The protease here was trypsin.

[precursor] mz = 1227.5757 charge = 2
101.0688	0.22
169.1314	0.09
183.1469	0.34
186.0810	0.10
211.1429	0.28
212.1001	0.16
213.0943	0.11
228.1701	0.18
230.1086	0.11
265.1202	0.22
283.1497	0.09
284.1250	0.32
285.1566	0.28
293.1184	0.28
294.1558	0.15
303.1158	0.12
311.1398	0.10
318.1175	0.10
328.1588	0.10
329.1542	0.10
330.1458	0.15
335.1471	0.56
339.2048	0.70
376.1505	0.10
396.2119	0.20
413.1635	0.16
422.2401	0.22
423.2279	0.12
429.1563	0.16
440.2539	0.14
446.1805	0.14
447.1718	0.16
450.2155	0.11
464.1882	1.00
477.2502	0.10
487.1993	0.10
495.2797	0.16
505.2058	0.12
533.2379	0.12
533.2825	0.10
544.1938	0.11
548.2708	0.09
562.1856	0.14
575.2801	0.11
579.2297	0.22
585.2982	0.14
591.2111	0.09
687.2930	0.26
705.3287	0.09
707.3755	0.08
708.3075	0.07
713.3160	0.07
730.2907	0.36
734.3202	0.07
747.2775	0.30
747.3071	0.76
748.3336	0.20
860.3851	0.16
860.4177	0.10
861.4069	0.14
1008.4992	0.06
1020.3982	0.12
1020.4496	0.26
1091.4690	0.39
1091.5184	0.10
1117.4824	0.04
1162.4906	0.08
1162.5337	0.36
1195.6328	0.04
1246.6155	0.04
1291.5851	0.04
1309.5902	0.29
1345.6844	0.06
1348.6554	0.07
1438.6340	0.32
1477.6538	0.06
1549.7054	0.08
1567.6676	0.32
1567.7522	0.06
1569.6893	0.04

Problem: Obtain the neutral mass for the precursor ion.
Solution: (m/z − 1.00728) × 2 = 2453.137 Da.

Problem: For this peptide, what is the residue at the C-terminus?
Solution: Arginine, i.e. R.

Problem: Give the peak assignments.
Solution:
| m/z | ion |
|---|---|
| 335.1471 | y2 |
| 464.1882 | y3 |
| 579.2297 | y4 |
| 747.3071 | y6 |
| 860.3851 | y7 |
| 1091.4690 | y9 |
| 1162.4906 | y10 |
| 1309.5902 | y11 |
| 1438.6340 | y12 |
| 1567.6676 | y13 |
| 285.1566 | b3 |
| 318.1175 | y2-NH3 |
| 446.1805 | y3-H2O |
| 447.1718 | y3-NH3 |
| 562.1856 | y4-NH3 |
| 730.2907 | y6-NH3 |
| 707.3755 | b7-NH3 |
| 284.1250 | int. PAD |
| 303.1158 | int. AAC[Carbamidomethyl] |
| 339.2048 | int. QPI |
| 440.2539 | int. PIQT |

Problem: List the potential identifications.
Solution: VGQPIQTYEEFAAC[Carbamidomethyl]LPADEC[Carbamidomethyl]R 99%